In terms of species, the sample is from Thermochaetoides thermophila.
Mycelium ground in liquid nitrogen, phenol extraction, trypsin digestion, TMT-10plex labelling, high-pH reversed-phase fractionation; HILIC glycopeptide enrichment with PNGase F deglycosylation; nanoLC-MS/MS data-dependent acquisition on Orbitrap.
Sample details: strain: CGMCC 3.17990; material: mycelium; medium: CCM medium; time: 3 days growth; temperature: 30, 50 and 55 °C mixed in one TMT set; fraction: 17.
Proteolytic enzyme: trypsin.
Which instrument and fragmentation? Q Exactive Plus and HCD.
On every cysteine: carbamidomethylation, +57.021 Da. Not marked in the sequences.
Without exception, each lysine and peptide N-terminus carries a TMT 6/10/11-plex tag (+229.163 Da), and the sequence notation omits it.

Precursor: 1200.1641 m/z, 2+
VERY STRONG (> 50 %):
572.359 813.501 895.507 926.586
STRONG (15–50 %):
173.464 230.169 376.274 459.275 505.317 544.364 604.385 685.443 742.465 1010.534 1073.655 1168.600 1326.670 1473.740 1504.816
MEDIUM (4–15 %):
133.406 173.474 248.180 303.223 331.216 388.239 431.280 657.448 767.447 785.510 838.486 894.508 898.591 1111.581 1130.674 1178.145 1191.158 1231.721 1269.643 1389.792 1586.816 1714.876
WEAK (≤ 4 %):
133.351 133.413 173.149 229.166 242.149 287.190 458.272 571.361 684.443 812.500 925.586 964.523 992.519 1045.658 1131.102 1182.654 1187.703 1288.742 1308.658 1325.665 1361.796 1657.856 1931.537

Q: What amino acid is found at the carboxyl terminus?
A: Lysine, K.

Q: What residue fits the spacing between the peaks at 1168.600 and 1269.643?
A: With a residue mass of 101.048, threonine (T) matches the gap of 101.043.

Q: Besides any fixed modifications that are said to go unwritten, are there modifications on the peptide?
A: Yes. Present: deamidation on N14.

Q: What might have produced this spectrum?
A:
1. TGAILGAIFGTGTN(deam)GAYVEK (confidence 99%)

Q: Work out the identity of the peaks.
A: cleaved tag (230.17), int. GAI (242.15), a1+ (303.22), b1+ (331.22), y1+ (376.27), b2+ (388.24), a3+ (431.28), b3+ (459.28), y2+ (505.32), a4+ (544.36), b4+ (572.36), y3+ (604.39), a5+ (657.45), b5+ (685.44), b6+ (742.47), y4+ (767.45), a7+ (785.51), b7+ (813.50), y5+ (838.49), y6+ (895.51), a8+ (898.59), b8+ (926.59), y7-H2O+ (992.52), y7+ (1010.53), a9+ (1045.66), b9+ (1073.66), y8+ (1111.58), b10+ (1130.67), y9+ (1168.60), precursor-H2O++ (1191.16), b11+ (1231.72), y10+ (1269.64), b12+ (1288.74), y11-H2O+ (1308.66), y11+ (1326.67), a13+ (1361.80), b13+ (1389.79), y12+ (1473.74), b14+ (1504.82), y13+ (1586.82), y14+ (1657.86), y15+ (1714.88)